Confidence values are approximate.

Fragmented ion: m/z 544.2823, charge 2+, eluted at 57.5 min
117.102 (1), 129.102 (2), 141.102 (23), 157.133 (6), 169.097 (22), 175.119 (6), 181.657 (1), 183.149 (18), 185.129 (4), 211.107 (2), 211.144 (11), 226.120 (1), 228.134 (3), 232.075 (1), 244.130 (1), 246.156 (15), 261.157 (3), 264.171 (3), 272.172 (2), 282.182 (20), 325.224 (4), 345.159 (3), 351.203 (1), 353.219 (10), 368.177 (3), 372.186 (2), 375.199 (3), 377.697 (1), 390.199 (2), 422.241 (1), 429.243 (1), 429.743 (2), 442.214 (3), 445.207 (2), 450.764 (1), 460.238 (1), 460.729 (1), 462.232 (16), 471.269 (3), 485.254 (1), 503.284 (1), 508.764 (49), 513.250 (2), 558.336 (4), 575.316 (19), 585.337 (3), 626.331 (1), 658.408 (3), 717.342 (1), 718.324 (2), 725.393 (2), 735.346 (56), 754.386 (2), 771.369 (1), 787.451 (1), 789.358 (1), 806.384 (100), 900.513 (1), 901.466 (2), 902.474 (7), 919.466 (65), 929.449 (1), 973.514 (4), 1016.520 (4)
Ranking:
  APLAC[Carbamidomethyl]LSEAR	secure
Modifications: carbamidomethylation on C5
Chemical formula: C45H78N14O15S
Calculated monoisotopic mass: 1086.5492 Da
Precursor error: +0.8 ppm
Backbone bonds with an ion: 9 of 9
From protein: Acyl-CoA dehydrogenase FadE7 (fadE7, P95208)
Protein positions: 245-254
Species: Mycobacterium tuberculosis
Measured neutral mass: 1086.550 Da
Order not shown by the fragments: none
Peaks accounted for:
- 806.384: y7+
- 919.466: y8+
- 735.346: y6+
- 508.764: y9++
- 141.102: a2+
- 169.097: b2+
- 282.182: b3+
- 575.316: y5+
- 183.149: internal PL-CO
- 462.232: y4+
- 246.156: y2+
- 211.144: internal PL
- 353.219: b4+
- 175.119: y1+
- 157.133: internal LA-CO
- 1016.520: y9+
- 325.224: a4+
- 185.129: internal LA
- 264.171: b3-H2O+
- 345.159: internal LAC[Carbamidomethyl]
- 442.214: internal PLAC[Carbamidomethyl]
- 368.177: y6++
- 375.199: y3+
- 513.250: b5+
- 718.324: y6-NH3+
- 901.466: y8-H2O+
- 445.207: y4-NH3+
- 232.075: internal AC[Carbamidomethyl]
- 460.238: y8++
- 626.331: b6+
- 485.254: a5+
- 789.358: y7-NH3+
- 717.342: y6-H2O+

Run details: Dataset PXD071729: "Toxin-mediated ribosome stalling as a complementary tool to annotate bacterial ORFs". The material is from Mycobacterium tuberculosis H37Rv. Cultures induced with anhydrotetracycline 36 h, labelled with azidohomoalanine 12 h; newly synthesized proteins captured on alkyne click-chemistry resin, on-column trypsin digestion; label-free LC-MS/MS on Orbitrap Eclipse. The enzyme used for digestion was trypsin. Instrument of acquisition: Orbitrap Eclipse.